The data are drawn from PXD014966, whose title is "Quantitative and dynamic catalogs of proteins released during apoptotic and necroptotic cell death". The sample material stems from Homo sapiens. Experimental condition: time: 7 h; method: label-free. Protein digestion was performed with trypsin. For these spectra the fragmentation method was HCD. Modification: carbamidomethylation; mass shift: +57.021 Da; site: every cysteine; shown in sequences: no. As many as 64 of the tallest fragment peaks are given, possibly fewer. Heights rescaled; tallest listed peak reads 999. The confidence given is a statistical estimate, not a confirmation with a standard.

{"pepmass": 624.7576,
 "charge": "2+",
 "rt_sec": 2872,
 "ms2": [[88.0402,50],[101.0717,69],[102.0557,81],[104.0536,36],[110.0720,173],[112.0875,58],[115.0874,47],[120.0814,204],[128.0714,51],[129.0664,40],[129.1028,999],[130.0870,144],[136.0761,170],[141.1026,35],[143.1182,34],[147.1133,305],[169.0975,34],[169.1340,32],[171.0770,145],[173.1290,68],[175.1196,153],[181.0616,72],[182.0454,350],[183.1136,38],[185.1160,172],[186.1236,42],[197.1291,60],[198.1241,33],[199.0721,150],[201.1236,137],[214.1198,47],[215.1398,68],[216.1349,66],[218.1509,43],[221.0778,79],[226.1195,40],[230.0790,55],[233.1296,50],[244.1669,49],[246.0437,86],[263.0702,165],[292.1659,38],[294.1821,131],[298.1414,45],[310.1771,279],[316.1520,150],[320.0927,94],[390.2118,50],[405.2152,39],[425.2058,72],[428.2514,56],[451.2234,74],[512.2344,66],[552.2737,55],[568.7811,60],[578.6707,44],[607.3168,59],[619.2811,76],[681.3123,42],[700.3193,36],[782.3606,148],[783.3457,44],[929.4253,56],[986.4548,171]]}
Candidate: DM(ox)GFTEEEFK (0.99)
Modifications: oxidation on M2
Theoretical neutral mass: 1247.5016 Da
Cleavages seen: 7 of 9
Protein match: Adenosine deaminase (ADA, P00813)
Location: 314-323
Protein's organism: Homo sapiens
Peak assignments:
129.1028: y1-18
147.1133: y1
120.0814: imm(F)
986.4548: y8
263.0702: b2
199.0721: b2-64
782.3606: y6
130.0870: y1-17
294.1821: y2
320.0927: b3
102.0557: imm(E)
929.4253: y7
552.2737: y4
88.0402: a1
681.3123: y5
405.2152: y3-18
104.0536: imm(M)